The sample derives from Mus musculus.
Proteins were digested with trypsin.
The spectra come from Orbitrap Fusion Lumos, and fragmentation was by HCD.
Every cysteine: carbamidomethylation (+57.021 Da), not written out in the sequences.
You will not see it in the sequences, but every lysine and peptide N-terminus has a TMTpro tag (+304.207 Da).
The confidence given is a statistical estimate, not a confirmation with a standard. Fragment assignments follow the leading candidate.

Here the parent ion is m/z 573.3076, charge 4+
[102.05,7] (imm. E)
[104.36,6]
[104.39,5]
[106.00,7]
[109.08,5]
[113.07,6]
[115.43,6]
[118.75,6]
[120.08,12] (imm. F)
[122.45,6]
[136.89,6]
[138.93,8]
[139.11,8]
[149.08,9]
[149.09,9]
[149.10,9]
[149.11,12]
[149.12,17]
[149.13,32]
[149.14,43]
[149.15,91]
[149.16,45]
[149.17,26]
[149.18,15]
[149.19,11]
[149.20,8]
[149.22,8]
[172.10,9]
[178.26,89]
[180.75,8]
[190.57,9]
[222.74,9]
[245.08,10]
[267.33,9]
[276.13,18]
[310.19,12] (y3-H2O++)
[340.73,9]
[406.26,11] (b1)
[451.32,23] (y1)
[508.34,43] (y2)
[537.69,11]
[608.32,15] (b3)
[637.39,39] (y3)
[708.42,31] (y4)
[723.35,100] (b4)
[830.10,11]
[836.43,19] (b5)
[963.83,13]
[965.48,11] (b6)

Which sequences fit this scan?
TSDDIESAFQALAEGK
Confidence: near certain

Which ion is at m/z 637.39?
The peak at m/z 637.39 is assigned to y3, which represents the last 3 residues (EGK), charge 1+.